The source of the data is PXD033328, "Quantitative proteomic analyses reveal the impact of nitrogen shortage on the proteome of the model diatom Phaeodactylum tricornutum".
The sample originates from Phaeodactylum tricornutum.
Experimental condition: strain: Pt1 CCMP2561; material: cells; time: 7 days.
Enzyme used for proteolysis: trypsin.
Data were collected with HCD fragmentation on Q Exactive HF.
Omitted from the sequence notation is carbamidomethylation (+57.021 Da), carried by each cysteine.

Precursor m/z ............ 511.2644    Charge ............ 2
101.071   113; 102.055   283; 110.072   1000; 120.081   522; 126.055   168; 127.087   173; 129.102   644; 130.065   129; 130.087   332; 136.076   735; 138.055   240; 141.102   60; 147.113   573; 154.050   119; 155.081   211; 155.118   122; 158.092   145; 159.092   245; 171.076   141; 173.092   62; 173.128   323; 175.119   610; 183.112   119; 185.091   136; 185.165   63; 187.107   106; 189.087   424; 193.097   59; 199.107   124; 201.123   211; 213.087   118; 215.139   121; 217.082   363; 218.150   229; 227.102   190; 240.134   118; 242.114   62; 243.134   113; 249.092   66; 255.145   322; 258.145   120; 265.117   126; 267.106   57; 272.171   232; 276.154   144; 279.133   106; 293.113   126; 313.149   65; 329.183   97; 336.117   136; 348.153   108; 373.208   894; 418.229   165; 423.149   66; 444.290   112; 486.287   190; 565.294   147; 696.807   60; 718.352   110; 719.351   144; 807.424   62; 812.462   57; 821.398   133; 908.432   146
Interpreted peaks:
  147.11 y1
  276.15 y2
  373.21 y3
  486.29 y4
  821.40 y7
  908.43 y8
  201.12 b2
  258.15 b3
  129.10 y1-H2O
  130.09 y1-NH3
  183.11 b2-H2O
  240.13 b3-H2O
  173.13 a2
  336.12 int GYD
  423.15 int SGYD
  102.06 E immonium
  136.08 Y immonium
Ranking:
  LSGYDLPEK | 99%
Modifications: none
Calculated monoisotopic mass: 1020.5128 Da
Share of listed intensity explained: 38%
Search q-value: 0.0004
Taxon: Phaeodactylum tricornutum
Measured neutral mass: 1020.514 Da